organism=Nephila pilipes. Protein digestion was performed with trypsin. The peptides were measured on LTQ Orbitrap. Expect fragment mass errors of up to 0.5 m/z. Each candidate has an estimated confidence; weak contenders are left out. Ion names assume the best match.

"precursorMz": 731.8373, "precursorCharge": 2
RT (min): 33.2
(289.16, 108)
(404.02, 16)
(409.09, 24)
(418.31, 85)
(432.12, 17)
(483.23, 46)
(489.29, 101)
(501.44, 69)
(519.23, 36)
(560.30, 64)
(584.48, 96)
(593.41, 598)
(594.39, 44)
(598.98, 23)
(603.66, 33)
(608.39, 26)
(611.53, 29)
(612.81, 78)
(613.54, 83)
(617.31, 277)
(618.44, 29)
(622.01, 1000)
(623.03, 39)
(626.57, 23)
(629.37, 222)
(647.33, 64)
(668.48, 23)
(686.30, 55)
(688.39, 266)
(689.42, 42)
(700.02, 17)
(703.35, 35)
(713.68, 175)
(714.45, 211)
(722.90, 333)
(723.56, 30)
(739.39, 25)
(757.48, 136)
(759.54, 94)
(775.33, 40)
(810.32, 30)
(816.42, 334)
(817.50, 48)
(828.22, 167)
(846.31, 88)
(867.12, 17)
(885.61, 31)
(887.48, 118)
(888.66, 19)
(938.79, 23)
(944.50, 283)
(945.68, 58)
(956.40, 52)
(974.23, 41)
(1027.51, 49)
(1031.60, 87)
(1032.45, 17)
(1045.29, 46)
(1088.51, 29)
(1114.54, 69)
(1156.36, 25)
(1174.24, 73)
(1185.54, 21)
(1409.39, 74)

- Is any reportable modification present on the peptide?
  No, none.

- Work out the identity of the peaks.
  289.16	y3 +GGR
617.31	y7
688.39	y8 +A
759.54	y9 +A
816.42	y10 +G
1031.60	y13 +GAS
1088.51	y14 +G
1185.54	y15 +P
593.41	y15++
622.01	y16++ +G
703.35	y17++ +Y
432.12	b5
489.29	b6 +G
560.30	b7 +A
647.33	b8 +S
775.33	b10 +GA
846.31	b11 +A
956.40	y12-H2O
584.48	y15-H2O++
629.37	b8-H2O
686.30	b9-H2O
757.48	b10-H2O
828.22	b11-H2O
722.90	parent-H2O++
618.44	y7 isotope
689.42	y8 isotope
817.50	y10 isotope
1032.45	y13 isotope

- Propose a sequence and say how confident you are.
  - GYGPGGASGAAAAADGGR (prob. 99%)

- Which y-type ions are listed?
  y3, y7, y8, y9, y10, y13, y14, y15, y16 and y17.

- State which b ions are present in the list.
  b5, b6, b7, b8, b10 and b11.

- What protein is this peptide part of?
  Major ampullate spidroin 3B variant 1 (MaSp3B1, A0A8X6QY90), residues 348 to 365.